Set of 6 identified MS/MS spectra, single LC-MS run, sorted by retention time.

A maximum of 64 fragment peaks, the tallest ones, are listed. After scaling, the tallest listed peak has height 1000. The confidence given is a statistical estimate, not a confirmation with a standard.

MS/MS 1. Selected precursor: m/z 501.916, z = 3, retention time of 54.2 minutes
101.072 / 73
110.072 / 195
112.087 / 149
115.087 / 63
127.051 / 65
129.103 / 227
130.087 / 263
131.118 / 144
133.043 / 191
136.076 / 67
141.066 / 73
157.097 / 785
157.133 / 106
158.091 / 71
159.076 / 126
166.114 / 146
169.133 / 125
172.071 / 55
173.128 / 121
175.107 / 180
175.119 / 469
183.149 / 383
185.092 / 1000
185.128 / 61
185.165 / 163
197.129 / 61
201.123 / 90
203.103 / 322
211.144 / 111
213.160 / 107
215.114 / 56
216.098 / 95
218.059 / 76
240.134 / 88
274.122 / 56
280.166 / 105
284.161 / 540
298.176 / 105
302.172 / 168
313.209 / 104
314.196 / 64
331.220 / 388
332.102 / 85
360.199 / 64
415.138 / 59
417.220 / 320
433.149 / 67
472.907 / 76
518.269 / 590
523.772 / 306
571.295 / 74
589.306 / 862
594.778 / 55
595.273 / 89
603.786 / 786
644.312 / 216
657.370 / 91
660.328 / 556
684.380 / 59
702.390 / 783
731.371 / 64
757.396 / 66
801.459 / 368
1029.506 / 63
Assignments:
- b2, 185.09
- y10++, 603.79
- a2, 157.10
- y11++, 660.33
- y1, 175.12
- y2, 331.22
- y9++, 523.77
- y5-NH3, 644.31
- imm C(cam), 133.04
- imm R-NH3, 112.09
- y2++, 166.11
- b3, 298.18
- b3-H2O, 280.17
- y2-H2O, 313.21
- y10-NH3++, 595.27
- internal C(+57.02)GN, 332.10
- y12+++, 472.91
- imm Q, 101.07
- y1-NH3, 158.09
- internal C(+57.02)GNT, 433.15
- y6-NH3, 757.40
- y2-NH3, 314.20
- y9-NH3, 1029.51
- y3-NH3++, 215.11
- y10-H2O++, 594.78
Candidates:
1) SPLC(+57.02)GNTISQDRR, 90%
Probably mixed in: TTVLATGGAGR (2+, m/z 502.28): b2 203.10, b3 302.17, y4 360.20, y5 417.22, y6 518.27, y7 589.31, y8 702.39, y9 801.46

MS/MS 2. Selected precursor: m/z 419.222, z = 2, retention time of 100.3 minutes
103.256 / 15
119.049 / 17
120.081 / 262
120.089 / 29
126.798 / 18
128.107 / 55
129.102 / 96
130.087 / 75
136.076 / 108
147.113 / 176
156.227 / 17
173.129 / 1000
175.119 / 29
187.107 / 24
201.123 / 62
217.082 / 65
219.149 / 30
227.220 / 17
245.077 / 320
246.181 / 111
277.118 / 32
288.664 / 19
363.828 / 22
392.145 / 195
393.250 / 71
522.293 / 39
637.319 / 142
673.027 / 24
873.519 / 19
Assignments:
- a2, 173.13
- internal DE, 245.08
- imm F, 120.08
- internal DEF, 392.15
- y1, 147.11
- y5, 637.32
- y2, 246.18
- y1-H2O, 129.10
- y1-NH3, 130.09
- y3, 393.25
- internal DE-CO, 217.08
- b2, 201.12
- y4, 522.29
- internal EF, 277.12
Candidates:
1) SLDEFVK, 99%

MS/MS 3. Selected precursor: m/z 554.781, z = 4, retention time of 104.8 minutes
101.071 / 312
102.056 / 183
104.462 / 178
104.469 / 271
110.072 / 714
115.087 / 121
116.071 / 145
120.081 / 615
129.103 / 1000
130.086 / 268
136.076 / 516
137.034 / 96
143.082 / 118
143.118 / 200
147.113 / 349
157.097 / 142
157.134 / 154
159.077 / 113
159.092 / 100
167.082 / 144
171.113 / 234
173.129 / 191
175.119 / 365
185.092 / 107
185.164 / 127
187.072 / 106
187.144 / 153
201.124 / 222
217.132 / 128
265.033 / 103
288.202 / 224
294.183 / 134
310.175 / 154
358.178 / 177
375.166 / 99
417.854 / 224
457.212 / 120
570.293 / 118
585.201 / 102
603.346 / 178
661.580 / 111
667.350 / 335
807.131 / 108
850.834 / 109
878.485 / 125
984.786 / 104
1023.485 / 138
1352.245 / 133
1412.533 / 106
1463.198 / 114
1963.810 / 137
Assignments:
- y1-H2O, 129.10
- imm H, 110.07
- imm Y, 136.08
- y1, 147.11
- y5, 667.35
- imm Q, 101.07
- y1-NH3, 130.09
- imm E, 102.06
- y5-CH4SO, 603.35
- internal PLM(+15.99), 358.18
- y2, 310.18
- b9, 1023.49
- y3, 457.21
- y4, 570.29
Candidates:
1) KLGHNEQDTPSLTQPLM(+15.99)YK, 90%

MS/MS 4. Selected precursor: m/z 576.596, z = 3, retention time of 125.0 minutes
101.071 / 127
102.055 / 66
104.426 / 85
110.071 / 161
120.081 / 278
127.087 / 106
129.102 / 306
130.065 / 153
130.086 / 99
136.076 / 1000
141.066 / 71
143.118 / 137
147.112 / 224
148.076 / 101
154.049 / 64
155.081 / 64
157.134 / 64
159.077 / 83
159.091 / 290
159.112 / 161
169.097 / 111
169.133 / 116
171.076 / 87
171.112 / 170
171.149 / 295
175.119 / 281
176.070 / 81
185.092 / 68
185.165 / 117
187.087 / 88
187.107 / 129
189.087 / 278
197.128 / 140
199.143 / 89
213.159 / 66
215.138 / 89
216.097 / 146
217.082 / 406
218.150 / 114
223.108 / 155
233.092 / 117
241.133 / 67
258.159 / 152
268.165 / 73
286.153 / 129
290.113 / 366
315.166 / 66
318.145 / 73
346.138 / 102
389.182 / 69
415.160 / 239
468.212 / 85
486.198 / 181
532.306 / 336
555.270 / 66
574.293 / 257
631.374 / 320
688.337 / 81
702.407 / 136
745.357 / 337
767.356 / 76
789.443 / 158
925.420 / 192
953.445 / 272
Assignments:
- b2, 217.08
- imm W, 159.09
- y1, 175.12
- a2, 189.09
- y7, 925.42
- imm H, 110.07
- b6, 688.34
- y4, 555.27
- imm E, 102.06
Candidates:
1) SEVWVSDPSWENHR, 90%

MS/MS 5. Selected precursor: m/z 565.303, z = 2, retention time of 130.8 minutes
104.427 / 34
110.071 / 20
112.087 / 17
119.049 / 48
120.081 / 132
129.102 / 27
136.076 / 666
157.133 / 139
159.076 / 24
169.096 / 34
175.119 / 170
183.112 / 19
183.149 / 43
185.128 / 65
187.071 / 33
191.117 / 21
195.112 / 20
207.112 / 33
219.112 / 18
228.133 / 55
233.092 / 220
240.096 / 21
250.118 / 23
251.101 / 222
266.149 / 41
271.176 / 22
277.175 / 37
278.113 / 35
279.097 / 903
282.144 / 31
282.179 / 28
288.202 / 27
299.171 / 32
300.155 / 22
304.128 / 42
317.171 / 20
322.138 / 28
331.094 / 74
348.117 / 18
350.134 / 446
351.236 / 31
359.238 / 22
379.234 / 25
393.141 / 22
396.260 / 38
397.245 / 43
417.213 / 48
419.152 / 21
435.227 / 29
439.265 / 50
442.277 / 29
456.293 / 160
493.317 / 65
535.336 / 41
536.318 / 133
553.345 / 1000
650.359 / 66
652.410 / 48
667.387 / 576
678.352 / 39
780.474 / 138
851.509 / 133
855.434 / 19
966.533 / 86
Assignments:
- y5, 553.35
- b2, 279.10
- imm Y, 136.08
- y6, 667.39
- b3, 350.13
- a2, 251.10
- y1, 175.12
- y4, 456.29
- internal AL-CO, 157.13
- y7, 780.47
- y5-NH3, 536.32
- y8, 851.51
- y9, 966.53
- y6-NH3, 650.36
- internal AL, 185.13
- internal LN, 228.13
- y4-NH3, 439.27
- internal PPA, 266.15
- y5++, 277.18
- internal PA, 169.10
- internal DA, 187.07
- internal ALN, 299.17
- a3, 322.14
- internal PAL, 282.18
- y2, 288.20
- internal PPAL, 379.23
- internal DA-CO, 159.08
- internal DAL, 300.16
- y2-NH3, 271.18
- y3, 359.24
- internal PP, 195.11
- imm R-NH3, 112.09
Candidates:
1) YDALNPPALR, 99%

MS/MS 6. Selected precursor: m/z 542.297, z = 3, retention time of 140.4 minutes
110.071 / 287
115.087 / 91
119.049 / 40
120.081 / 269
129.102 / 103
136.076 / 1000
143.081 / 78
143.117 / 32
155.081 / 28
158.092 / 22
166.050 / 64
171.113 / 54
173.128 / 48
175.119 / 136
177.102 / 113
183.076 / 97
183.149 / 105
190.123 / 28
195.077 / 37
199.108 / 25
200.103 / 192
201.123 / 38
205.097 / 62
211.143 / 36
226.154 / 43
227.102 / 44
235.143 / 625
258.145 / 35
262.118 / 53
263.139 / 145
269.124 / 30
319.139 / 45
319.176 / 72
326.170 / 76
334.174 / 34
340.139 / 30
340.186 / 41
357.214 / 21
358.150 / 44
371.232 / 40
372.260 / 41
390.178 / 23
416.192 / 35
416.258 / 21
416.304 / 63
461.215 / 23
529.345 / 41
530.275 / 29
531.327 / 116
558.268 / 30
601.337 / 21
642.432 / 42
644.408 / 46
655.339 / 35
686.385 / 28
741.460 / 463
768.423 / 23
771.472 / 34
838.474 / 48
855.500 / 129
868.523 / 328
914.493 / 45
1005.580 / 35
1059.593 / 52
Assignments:
- imm Y, 136.08
- y8, 868.52
- imm H, 110.07
- b2, 200.10
- y1, 175.12
- b2-NH3, 183.08
- internal GYH, 358.15
- y6, 642.43
- internal PEI, 340.19
- y5, 529.35
- internal SIG, 258.15
- y9, 1005.58
- y7, 771.47
- internal IGY, 334.17
- b3-H2O, 269.12
- y14-H2O++, 768.42
- y1-NH3, 158.09
- y4, 416.26
Candidates:
1) AQSIGYHPEIILAGR, 99%
Probably mixed in: LKDPSNIVATPIDIAENPKK (4+, m/z 541.56): b3 357.21, y3 372.26, b6 655.34, y6 686.39, y8 914.49

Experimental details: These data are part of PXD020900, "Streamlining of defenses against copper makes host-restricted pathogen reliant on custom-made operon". Sample: Bordetella bronchiseptica. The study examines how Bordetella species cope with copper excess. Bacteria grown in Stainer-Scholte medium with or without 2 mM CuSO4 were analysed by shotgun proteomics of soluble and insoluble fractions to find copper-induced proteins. Experimental condition: material: cells; medium: Stainer-Scholte medium. Proteolytic enzyme: trypsin. Spectrometer: Q Exactive.